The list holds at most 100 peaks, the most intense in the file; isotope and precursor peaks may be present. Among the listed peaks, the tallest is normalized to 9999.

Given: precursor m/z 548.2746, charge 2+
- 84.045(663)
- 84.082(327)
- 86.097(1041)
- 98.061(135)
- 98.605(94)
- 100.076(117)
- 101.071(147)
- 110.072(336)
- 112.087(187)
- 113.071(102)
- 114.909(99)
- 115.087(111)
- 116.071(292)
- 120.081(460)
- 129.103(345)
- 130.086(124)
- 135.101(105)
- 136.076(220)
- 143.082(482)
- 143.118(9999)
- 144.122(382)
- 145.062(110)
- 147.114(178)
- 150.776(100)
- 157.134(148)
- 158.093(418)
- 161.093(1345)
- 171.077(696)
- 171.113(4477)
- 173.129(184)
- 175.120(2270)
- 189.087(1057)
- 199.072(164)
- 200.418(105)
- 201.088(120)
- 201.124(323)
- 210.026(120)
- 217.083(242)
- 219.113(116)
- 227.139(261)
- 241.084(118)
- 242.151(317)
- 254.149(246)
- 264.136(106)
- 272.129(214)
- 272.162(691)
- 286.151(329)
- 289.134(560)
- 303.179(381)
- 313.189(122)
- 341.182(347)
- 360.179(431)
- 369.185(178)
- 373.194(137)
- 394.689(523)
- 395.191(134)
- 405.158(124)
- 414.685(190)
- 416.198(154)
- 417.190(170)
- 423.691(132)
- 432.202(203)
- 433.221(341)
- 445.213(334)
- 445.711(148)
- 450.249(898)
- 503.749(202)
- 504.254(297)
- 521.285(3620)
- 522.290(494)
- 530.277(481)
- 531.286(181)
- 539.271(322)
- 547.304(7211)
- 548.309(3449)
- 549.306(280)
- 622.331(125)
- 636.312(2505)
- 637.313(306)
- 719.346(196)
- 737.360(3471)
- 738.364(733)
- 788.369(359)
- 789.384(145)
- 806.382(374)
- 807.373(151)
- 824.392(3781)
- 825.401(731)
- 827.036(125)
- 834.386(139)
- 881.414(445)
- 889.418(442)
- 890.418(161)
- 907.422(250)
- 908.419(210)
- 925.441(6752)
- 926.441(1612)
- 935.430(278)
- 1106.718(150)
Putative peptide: AVTSTDAFQR
How sure: 99%
Also possible: n/a
Modified residues: none
Formula: C46H74N14O17
Precursor mass error: -0.9 ppm
Share of listed intensity explained: 70%
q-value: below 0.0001
From protein: Non-structural maintenance of chromosomes element 1 homolog (FUG_LOCUS187925, A0A2H3FHX1)
Species: Gibberella zeae
Order not fixed by the main ion series: A1-V2
Ion assignments: 84.045 Imm-Q-NH3, 101.071 Imm-Q, 112.087 Imm-R-NH3, 120.081 Imm-F, 143.118 a2, 144.122 a2 iso1, 158.093 y1-NH3, 161.093 internal TS-CO, 171.077 internal TS-H2O, 171.113 b2, 173.129 internal VT-CO, 175.120 y1, 189.087 internal TS, 199.072 internal TD-H2O, 201.124 internal VT, 217.083 internal TD, 219.113 internal AF, 254.149 b3-H2O, 272.162 b3, 286.151 y2-NH3, 303.179 y2, 341.182 b4-H2O, 360.179 y6-H2O^2, 369.185 y6^2, 433.221 y3-NH3, 450.249 y3, 503.749 y9-H2O^2, 504.254 y4-NH3, 521.285 y4, 522.290 y4 iso1, 539.271 p-H2O^2, 636.312 y5, 637.313 y5 iso1, 719.346 y6-H2O, 737.360 y6, 738.364 y6 iso1, 806.382 y7-H2O, 807.373 y7-NH3, 824.392 y7, 825.401 y7 iso1, 907.422 y8-H2O, 908.419 y8-H2O iso1, 925.441 y8, 926.441 y8 iso1

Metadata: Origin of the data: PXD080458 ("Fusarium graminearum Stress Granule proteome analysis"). organism=Fusarium graminearum. The proteins had been digested by trypsin. Mass spectrometer used: Q Exactive.